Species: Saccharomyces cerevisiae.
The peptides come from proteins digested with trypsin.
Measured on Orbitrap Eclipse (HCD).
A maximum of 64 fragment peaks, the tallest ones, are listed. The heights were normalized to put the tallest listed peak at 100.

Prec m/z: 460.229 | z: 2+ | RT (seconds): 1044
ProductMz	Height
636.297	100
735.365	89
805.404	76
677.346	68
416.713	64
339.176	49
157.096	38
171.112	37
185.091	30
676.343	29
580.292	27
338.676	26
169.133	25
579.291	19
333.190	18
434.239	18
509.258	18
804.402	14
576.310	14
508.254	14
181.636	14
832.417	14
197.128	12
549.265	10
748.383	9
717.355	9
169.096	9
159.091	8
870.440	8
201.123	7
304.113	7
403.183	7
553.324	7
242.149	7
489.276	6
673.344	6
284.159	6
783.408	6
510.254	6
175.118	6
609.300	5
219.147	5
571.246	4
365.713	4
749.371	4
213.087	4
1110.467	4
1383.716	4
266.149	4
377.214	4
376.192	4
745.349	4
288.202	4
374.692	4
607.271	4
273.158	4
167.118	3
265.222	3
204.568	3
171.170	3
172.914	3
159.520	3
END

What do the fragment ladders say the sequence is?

For precursor m/z 460.229 and charge 2+: neutral mass 918.443 Da.

Here is the y series, read from the C-terminus and starting from water plus a proton (19.018):
y2 333.190: +314.172 = a gap (could be K + W, in either order)
y3 434.239: +101.049 = T
y4 549.265: +115.026 = D
y5 636.297: +87.032 = S
y6 735.365: +99.068 = V
y7 832.417: +97.052 = P
Difference between MH+ and the last y ion: 87.03 = S

The b ions, taken from the N-terminus, build up from a proton (1.007):
b2 185.091: +184.084 = a gap (could be P + S, in either order)
b3 284.159: +99.068 = V

Combined: SPVSDT[gap 314.172]. These steps give only the mass of each gap.

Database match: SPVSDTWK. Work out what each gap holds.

WK accounts for the 314.172 gap (calc. 314.174).
Peptide mass: 918.445 Da (calculated).

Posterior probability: 0.99
What each peak is:
- y5, 636.297
- y6, 735.365
- y7++, 416.713
- a2, 157.096
- b2, 185.091
- y2, 333.190
- y3, 434.239
- y7, 832.417
- y4, 549.265
- y6-H2O, 717.355
- W immonium, 159.091
- SDT internal, 304.113
- VSDT internal, 403.183
- b3, 284.159
- b3-H2O, 266.149